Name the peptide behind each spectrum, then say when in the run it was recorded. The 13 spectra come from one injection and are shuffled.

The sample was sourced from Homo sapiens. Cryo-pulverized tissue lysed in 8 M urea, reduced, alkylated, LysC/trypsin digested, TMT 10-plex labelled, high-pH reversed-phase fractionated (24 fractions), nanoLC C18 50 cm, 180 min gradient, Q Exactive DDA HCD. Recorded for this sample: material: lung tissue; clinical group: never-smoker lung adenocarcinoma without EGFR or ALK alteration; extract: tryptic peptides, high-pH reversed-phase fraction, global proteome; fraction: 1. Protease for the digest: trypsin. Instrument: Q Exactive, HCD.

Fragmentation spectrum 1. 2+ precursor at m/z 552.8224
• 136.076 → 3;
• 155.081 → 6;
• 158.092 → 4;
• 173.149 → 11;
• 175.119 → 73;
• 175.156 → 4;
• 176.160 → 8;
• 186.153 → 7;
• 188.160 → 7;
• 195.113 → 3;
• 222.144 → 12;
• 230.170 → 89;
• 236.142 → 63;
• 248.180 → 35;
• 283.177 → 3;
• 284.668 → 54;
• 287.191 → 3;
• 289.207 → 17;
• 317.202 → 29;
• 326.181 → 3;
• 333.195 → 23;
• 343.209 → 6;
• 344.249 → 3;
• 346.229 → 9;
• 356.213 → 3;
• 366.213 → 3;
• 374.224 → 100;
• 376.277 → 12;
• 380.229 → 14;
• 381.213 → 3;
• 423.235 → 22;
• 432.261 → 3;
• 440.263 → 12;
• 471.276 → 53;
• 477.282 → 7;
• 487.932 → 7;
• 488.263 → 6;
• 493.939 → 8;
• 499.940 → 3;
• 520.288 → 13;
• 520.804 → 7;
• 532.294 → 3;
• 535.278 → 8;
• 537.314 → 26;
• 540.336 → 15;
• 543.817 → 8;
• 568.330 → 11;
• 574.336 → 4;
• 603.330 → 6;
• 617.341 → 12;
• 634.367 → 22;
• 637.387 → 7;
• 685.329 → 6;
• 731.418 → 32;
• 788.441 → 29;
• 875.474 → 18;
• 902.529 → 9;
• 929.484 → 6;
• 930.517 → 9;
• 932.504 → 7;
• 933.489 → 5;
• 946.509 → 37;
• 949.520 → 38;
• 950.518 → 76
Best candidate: [TMT6plex]-SGPPPPPAR (prob. 0.99)
Fragment assignments:
y1+	175.12
y3+	343.21
y4+	440.26
y5+	537.31
y6+	634.37
y7+	731.42
y7++	366.21
y8+	788.44
b1+	317.20
b2+	374.22
b3+	471.28
b4+	568.33
b8+	930.52
y1-NH3+	158.09
y3-NH3+	326.18
y4-NH3+	423.24
y5-NH3+	520.29
y6-NH3+	617.34
b2-H2O+	356.21
a1+	289.21
a2+	346.23
a4+	540.34
a8+	902.53
parent-H2O++	543.82
internal GP	155.08
internal PP	195.11
tag ion	230.17
Eluted at 77.2 min

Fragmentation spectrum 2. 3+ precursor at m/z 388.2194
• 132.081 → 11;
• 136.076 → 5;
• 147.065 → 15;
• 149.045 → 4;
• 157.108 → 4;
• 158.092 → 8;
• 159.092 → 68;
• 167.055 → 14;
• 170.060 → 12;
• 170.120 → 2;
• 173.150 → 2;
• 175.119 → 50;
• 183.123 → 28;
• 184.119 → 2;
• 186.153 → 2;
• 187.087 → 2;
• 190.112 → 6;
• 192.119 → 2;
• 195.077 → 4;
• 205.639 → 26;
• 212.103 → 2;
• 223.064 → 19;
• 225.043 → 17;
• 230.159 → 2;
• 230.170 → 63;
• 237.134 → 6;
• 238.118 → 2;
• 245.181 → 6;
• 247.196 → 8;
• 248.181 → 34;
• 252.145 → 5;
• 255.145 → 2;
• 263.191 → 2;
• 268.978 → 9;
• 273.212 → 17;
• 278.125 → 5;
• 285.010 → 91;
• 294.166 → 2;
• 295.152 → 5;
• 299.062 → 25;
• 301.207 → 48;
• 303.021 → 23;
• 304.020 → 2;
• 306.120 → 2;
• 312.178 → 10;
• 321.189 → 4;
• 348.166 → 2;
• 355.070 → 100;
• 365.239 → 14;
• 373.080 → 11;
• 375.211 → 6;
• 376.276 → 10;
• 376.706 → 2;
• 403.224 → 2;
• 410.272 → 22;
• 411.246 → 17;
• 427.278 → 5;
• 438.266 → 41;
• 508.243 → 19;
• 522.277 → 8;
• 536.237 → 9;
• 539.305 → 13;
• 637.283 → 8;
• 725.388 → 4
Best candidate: [TMT6plex]-AHWQVHR (prob. 0.99)
Fragment assignments:
y1+	175.12
y2+	312.18
y3+	411.25
y4+	539.31
y5+	725.39
b1+	301.21
b2+	438.27
b4++	376.71
y1-H2O+	157.11
y1-NH3+	158.09
y2-H2O+	294.17
y2-NH3+	295.15
y4-NH3+	522.28
a1+	273.21
a2+	410.27
imm(W)	159.09
tag ion	230.17
Eluted at 70.4 min

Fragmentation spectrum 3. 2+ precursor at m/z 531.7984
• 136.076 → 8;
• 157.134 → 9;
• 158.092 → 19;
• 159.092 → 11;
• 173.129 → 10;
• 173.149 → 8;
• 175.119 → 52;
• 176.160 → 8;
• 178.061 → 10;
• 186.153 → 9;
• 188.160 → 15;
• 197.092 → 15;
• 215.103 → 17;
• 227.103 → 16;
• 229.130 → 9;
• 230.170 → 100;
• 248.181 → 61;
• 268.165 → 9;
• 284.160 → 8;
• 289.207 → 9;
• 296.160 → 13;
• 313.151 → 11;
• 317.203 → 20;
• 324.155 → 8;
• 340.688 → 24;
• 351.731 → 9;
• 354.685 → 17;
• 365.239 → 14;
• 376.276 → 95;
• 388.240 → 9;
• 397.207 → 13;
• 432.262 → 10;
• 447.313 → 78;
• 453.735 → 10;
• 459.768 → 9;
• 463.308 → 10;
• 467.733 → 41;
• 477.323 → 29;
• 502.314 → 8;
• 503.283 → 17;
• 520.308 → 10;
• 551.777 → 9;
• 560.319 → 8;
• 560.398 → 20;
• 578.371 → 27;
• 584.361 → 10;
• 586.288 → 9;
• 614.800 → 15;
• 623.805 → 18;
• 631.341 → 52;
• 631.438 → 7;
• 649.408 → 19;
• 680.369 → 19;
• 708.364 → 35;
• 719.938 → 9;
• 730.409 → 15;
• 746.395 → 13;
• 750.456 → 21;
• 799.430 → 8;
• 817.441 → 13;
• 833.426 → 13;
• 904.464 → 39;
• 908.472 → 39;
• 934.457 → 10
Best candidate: [TMT6plex]-SWQVSAR (prob. 0.99)
Fragment assignments:
y1+	175.12
y5+	560.32
y6+	746.40
b1+	317.20
b2+	503.28
b3+	631.34
b4+	730.41
b5+	817.44
y1-NH3+	158.09
y2-NH3+	229.13
b5-H2O+	799.43
a1+	289.21
imm(W)	159.09
tag ion	230.17
Eluted at 104.9 min

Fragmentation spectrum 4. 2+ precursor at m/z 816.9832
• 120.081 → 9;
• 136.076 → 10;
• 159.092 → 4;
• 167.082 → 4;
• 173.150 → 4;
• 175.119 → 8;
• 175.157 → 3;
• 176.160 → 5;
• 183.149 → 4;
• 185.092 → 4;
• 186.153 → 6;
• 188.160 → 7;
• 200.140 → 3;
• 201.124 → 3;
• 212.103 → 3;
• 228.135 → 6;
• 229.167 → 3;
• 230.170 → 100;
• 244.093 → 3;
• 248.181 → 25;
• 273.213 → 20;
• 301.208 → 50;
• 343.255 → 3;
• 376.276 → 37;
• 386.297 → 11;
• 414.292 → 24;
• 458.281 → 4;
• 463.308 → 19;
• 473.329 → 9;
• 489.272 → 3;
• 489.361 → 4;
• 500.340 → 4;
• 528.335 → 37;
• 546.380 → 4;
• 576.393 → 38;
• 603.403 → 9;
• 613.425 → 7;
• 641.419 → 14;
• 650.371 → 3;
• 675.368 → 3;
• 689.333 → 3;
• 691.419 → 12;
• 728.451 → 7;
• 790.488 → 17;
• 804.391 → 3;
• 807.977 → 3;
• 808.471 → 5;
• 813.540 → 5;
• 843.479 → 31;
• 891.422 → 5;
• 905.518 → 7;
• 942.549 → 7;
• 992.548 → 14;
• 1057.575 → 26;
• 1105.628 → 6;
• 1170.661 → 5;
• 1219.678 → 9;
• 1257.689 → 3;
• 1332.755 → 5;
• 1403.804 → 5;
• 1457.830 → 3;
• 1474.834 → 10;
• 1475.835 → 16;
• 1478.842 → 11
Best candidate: [TMT6plex]-AINLSDVDLSK[TMT6plex] (prob. 0.99)
Fragment assignments:
y1+	376.28
y2+	463.31
y3+	576.39
y4+	691.42
y5+	790.49
y6+	905.52
y7+	992.55
y8+	1105.63
y9+	1219.68
y10+	1332.76
b1+	301.21
b2+	414.29
b3+	528.34
b4+	641.42
b5+	728.45
b6+	843.48
b7+	942.55
b8+	1057.58
b9+	1170.66
b10+	1257.69
a1+	273.21
a2+	386.30
a3+	500.34
a4+	613.43
parent-H2O++	807.98
parent-NH3++	808.47
internal IN-CO	200.14
internal LS	201.12
internal IN	228.14
tag ion	230.17
Eluted at 154.3 min

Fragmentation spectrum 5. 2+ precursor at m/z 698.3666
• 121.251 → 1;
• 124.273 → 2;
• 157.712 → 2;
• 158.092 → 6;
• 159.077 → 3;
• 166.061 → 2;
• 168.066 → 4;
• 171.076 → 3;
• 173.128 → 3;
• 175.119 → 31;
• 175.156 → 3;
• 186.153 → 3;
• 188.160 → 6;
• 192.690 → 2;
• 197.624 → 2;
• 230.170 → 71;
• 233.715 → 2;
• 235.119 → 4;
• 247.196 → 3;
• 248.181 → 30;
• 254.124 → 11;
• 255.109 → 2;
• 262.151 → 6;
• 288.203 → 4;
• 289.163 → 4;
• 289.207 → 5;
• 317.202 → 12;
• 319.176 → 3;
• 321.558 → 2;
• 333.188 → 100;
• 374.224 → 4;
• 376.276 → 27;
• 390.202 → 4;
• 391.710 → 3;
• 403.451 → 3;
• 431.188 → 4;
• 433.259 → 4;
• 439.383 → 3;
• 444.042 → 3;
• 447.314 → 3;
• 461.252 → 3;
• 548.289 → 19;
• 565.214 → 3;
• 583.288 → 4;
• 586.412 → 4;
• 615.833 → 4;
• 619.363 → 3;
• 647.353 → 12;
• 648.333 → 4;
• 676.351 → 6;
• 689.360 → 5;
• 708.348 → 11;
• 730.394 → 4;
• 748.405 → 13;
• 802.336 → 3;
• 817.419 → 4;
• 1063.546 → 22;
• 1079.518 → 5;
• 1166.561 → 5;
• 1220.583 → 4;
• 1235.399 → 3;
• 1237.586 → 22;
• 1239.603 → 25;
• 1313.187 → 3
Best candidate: [TMT6plex]-SGSSVTSLDGTR (prob. 0.99)
Fragment assignments:
y1+	175.12
y3+	333.19
y6+	648.33
y11+	1079.52
b1+	317.20
b2+	374.22
b3+	461.25
b4+	548.29
b5+	647.35
b6+	748.41
b9+	1063.55
y1-NH3+	158.09
y4-NH3+	431.19
b6-H2O+	730.39
b7-H2O+	817.42
a1+	289.21
a3+	433.26
a5+	619.36
parent-H2O++	689.36
internal GT	159.08
tag ion	230.17
Eluted at 96.1 min

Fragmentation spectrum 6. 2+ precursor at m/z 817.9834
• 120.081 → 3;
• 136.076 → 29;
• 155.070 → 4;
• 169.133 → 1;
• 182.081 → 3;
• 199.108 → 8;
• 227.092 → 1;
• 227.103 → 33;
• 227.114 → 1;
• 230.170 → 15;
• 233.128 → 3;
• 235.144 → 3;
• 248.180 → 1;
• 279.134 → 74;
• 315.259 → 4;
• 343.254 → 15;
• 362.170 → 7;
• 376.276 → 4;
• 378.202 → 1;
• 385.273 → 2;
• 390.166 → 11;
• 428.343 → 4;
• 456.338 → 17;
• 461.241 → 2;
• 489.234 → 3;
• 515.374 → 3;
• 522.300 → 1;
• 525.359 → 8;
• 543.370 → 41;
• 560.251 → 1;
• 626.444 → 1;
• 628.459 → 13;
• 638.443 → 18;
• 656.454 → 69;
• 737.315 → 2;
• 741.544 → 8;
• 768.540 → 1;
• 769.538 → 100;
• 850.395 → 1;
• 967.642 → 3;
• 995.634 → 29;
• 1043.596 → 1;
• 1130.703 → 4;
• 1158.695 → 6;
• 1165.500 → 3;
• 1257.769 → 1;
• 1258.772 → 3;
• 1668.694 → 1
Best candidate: [TMT6plex]-LLSLLPEYVVPY (prob. 0.99)
Fragment assignments:
y1+	182.08
y2+	279.13
y3+	378.20
b1+	343.25
b2+	456.34
b3+	543.37
b4+	656.45
b5+	769.54
b7+	995.63
b8+	1158.70
b9+	1257.77
b3-H2O+	525.36
b4-H2O+	638.44
a1+	315.26
a2+	428.34
a3+	515.37
a4+	628.46
a5+	741.54
a7+	967.64
a8+	1130.70
internal PE-CO	199.11
internal PE	227.10
internal PEY	390.17
internal PEYV	489.23
imm(Y)	136.08
tag ion	230.17
Eluted at 181.4 min

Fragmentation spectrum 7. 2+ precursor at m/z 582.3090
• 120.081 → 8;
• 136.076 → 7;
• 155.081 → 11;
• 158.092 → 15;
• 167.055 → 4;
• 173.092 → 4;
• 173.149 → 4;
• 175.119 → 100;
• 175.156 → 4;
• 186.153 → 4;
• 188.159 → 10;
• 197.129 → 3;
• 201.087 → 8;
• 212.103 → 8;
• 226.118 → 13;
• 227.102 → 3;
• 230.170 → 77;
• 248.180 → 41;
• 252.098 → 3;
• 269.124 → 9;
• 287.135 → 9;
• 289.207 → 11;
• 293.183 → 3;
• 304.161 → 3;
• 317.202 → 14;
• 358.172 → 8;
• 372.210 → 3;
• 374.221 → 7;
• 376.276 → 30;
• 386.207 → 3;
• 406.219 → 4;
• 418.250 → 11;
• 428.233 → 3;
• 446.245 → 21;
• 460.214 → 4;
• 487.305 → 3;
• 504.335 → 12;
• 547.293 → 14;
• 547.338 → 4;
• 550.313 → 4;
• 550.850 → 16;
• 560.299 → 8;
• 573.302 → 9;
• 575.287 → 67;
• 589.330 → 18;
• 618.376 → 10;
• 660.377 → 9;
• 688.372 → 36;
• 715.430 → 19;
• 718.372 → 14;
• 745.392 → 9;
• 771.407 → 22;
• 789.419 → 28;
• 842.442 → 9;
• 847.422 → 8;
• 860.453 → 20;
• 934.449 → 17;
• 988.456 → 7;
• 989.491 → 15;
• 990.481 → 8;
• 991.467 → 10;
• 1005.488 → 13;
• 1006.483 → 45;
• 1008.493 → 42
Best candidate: [TMT6plex]-SEELTAER (prob. 0.99)
Fragment assignments:
y1+	175.12
y2+	304.16
y5+	589.33
y6+	718.37
y7+	847.42
b1+	317.20
b2+	446.25
b3+	575.29
b4+	688.37
b5+	789.42
b6+	860.45
b7+	989.49
y1-NH3+	158.09
y2-NH3+	287.14
y3-NH3+	358.17
b2-H2O+	428.23
b5-H2O+	771.41
b6-H2O+	842.44
a1+	289.21
a2+	418.25
a3+	547.29
a4+	660.38
parent-H2O++	573.30
internal TA-H2O	155.08
internal TA	173.09
internal AE	201.09
tag ion	230.17
Eluted at 89.1 min

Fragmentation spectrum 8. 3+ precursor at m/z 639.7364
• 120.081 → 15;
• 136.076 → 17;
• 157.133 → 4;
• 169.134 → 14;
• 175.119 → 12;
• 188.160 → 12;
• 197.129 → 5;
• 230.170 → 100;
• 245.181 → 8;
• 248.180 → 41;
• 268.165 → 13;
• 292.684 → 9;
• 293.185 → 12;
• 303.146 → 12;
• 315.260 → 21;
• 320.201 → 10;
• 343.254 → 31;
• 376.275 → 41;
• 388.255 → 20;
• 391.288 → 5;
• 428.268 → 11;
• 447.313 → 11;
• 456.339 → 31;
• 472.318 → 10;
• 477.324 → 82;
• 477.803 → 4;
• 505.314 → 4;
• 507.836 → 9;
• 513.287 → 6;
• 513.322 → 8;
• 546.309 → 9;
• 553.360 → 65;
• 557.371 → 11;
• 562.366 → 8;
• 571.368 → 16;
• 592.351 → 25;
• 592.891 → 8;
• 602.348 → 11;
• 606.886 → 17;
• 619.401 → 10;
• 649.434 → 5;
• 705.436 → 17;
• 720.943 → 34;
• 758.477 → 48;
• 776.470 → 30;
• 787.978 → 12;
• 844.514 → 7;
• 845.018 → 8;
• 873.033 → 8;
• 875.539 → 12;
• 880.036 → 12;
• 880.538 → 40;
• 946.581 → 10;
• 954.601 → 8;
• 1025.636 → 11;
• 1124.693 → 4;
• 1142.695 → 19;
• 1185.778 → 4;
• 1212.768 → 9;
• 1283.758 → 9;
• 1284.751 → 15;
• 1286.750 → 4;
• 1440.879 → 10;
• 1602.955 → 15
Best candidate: [TMT6plex]-ILYRPVAVALDTK[TMT6plex] (prob. 0.99)
Fragment assignments:
y1+	376.28
y2+	477.32
y3+	592.35
y4+	705.44
y5+	776.47
y6+	875.54
y7+	946.58
y9+	1142.70
y12++	787.98
b1+	343.25
b2+	456.34
b3+	619.40
b4++	388.26
b8++	571.37
b9+	1212.77
b9++	606.89
b11+	1440.88
b11++	720.94
b4-NH3+	758.48
b5-NH3++	428.27
b6-NH3+	954.60
b6-NH3++	477.80
b7-NH3+	1025.64
b7-NH3++	513.32
b8-H2O++	562.37
a1+	315.26
internal PV-CO	169.13
internal PV	197.13
internal PVA	268.17
imm(Y)	136.08
tag ion	230.17
Eluted at 150.9 min

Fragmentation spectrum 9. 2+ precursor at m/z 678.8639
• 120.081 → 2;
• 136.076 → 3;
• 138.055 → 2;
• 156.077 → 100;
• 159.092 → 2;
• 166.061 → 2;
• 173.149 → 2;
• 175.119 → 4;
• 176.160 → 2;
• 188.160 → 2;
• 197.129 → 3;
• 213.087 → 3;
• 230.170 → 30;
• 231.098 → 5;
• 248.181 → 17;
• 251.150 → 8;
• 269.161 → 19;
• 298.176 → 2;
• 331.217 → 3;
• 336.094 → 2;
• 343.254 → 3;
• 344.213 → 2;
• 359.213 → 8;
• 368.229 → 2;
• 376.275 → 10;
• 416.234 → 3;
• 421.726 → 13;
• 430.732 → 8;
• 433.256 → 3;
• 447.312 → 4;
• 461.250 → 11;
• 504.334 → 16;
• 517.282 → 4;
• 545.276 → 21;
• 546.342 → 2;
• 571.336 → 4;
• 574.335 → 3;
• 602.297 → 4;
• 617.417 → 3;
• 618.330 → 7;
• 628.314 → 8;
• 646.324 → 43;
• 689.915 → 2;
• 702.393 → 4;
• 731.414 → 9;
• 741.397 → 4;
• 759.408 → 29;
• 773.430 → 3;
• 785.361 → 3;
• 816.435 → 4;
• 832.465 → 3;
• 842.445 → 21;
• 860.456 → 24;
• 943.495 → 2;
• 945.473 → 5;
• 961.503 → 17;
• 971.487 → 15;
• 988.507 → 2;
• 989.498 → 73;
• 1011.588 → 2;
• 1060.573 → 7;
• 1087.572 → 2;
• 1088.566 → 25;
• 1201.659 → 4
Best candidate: [TMT6plex]-EGETITEVIH (prob. 0.99)
Fragment assignments:
y1+	156.08
y2+	269.16
y3+	368.23
b1+	359.21
b2+	416.23
b3+	545.28
b4+	646.32
b5+	759.41
b6+	860.46
b7+	989.50
b8+	1088.57
b9+	1201.66
y2-H2O+	251.15
b4-H2O+	628.31
b5-H2O+	741.40
b6-H2O+	842.45
b7-H2O+	971.49
a1+	331.22
a3+	517.28
a4+	618.33
a5+	731.41
a6+	832.47
a7+	961.50
a8+	1060.57
internal ET-H2O	213.09
internal ET	231.10
tag ion	230.17
Eluted at 129.8 min

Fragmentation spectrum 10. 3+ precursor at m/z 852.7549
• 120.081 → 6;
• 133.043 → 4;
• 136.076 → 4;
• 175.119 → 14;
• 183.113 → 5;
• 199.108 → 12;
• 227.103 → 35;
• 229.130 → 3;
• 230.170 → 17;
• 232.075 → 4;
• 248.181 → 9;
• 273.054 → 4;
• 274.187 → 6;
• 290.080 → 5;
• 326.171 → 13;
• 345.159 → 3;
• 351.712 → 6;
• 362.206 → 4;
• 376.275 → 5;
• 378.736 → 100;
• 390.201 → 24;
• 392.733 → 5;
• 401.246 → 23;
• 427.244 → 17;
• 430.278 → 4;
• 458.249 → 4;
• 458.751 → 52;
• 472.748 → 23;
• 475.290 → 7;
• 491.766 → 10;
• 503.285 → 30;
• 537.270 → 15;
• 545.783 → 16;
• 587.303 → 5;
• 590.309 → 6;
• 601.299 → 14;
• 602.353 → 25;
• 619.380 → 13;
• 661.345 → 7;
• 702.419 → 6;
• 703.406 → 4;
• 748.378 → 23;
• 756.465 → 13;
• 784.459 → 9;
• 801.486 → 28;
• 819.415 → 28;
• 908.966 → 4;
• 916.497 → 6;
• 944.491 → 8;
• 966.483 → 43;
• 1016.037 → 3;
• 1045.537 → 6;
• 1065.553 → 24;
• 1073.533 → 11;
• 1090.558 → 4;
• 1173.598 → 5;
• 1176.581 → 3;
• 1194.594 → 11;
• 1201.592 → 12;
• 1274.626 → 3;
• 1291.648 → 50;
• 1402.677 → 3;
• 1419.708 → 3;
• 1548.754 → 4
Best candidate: [TMT6plex]-C[Carbamidomethyl]IVM[Oxidation]VC[Carbamidomethyl]EQPEVFASAC[Carbamidomethyl]ALAR (prob. 0.90)
Fragment assignments:
y1+	175.12
y4+	430.28
y5+	590.31
y6+	661.35
y7+	748.38
y8+	819.42
y9+	966.48
y10+	1065.55
y11+	1194.59
y12+	1291.65
y13+	1419.71
y14+	1548.75
b1+	390.20
b2+	503.29
b3+	602.35
y2-NH3+	229.13
y11-H2O+	1176.58
y12-NH3+	1274.63
y13-NH3+	1402.68
b5-CH4SO+	784.46
b6-CH4SO+	944.49
b7-CH4SO+	1073.53
b8-CH4SO+	1201.59
a1+	362.21
a2+	475.29
internal PEV	326.17
internal C[Carbamidomethyl]AL	345.16
imm(F)	120.08
imm(C(cam))	133.04
tag ion	230.17
Eluted at 147.3 min

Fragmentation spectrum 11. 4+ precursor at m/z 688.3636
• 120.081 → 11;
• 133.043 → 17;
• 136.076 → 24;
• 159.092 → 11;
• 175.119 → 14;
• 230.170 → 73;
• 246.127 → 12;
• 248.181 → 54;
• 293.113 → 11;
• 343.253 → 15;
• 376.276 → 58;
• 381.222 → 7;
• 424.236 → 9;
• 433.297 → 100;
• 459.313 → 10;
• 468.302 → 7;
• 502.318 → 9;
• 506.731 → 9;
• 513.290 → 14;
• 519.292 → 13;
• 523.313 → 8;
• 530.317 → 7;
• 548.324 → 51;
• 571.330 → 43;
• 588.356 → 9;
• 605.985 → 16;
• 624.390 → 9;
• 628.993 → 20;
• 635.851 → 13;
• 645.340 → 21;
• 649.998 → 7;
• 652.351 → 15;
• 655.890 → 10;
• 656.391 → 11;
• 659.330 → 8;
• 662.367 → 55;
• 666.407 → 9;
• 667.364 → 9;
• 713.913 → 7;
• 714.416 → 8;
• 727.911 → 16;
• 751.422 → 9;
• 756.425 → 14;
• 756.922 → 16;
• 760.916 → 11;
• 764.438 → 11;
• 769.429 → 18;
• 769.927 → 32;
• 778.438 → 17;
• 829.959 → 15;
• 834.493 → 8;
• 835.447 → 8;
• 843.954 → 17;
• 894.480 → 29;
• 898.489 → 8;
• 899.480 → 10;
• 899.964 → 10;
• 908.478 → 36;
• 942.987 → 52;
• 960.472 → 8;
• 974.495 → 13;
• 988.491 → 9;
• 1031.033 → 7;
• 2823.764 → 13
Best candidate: [TMT6plex]-IIREREDEIATMEC[Carbamidomethyl]INN[Deamidated]GK[TMT6plex] (prob. 0.98)
Fragment assignments:
y1+	376.28
y2+	433.30
y3+	548.32
y4+	662.37
b1+	343.25
b7++	571.33
b7+++	381.22
b8++	635.85
b8+++	424.24
b10++	727.91
b11++	778.44
b11+++	519.29
b12++	843.95
b13++	908.48
b13+++	605.99
b14++	988.49
b14+++	659.33
y4-NH3+	645.34
b11-H2O++	769.43
b11-NH3++	769.93
b12-NH3++	835.45
b13-NH3++	899.96
imm(C(cam))	133.04
tag ion	230.17
Eluted at 131.1 min

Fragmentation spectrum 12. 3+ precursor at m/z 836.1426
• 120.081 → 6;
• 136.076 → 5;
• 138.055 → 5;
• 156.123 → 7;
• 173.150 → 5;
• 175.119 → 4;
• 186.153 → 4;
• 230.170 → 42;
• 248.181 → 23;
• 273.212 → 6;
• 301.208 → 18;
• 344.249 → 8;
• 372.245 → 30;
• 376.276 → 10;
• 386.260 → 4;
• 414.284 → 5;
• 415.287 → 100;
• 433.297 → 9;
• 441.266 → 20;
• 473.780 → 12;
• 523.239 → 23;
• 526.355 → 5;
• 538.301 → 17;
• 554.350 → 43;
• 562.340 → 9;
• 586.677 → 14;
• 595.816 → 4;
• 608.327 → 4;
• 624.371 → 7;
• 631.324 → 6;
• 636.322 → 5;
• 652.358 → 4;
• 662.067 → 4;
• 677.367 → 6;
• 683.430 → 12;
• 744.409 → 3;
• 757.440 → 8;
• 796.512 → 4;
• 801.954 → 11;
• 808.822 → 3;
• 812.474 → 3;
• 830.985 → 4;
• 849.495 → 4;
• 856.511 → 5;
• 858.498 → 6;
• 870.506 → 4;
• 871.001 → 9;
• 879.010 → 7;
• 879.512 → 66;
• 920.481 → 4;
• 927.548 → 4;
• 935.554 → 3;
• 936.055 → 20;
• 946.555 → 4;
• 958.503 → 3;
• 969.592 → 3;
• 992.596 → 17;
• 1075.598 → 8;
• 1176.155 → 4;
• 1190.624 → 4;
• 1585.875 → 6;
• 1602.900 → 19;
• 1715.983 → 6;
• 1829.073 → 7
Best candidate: [TMT6plex]-AAC[Trioxidation]LLPK[TMT6plex]LDELRDEGK[TMT6plex] (prob. 0.90)
Fragment assignments:
y1+	376.28
y2+	433.30
y3+	562.34
y4+	677.37
y6+	946.56
y6++	473.78
y7+	1075.60
y7++	538.30
y8+	1190.62
y8++	595.82
y9++	652.36
y10++	830.99
y11++	879.51
y12++	936.06
y13++	992.60
y13+++	662.07
b1+	301.21
b2+	372.25
b3+	523.24
b4+	636.32
y2-H2O+	415.29
y11-H2O++	870.51
y11-NH3++	871.00
y12-NH3++	927.55
a1+	273.21
a2+	344.25
a4+	608.33
internal PK[TMT6plex]LD	683.43
internal PK[TMT6plex]LDE	812.47
tag ion	230.17
Eluted at 161.7 min

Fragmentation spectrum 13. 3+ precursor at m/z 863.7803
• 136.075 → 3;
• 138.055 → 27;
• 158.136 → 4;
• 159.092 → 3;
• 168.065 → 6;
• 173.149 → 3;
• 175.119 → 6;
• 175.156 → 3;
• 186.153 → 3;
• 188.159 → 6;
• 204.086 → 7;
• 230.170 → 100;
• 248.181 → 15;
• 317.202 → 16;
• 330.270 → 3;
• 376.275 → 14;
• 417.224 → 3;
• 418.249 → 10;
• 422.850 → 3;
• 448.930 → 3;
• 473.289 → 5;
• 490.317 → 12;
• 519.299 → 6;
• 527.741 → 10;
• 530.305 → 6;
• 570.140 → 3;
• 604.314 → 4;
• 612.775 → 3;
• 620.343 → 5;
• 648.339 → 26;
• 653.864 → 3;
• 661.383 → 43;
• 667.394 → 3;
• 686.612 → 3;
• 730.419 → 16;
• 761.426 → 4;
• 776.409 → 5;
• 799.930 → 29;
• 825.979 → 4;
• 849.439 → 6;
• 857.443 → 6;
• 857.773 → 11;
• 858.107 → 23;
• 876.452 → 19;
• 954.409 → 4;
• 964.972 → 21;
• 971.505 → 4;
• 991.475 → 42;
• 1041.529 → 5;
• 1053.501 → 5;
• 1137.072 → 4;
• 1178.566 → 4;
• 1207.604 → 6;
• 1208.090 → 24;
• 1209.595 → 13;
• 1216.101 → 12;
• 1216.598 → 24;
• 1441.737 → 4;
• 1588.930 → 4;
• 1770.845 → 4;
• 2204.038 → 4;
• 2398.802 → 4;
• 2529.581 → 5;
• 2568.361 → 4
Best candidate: [TMT6plex]-STTELDDYSTNK[TMT6plex]N[Deamidated]GNNK[TMT6plex] (prob. 0.99)
Fragment assignments:
y1+	376.28
y2+	490.32
y4+	661.38
y5+	776.41
y10++	799.93
y11++	857.44
y13++	971.51
y16++	1137.07
b1+	317.20
b2+	418.25
b3+	519.30
b4+	648.34
b5+	761.43
b6+	876.45
b7+	991.48
b13++	964.97
y2-NH3+	473.29
a4+	620.34
parent-H2O+++	857.77
parent-NH3+++	858.11
imm(Y)	136.08
tag ion	230.17
Eluted at 109.2 min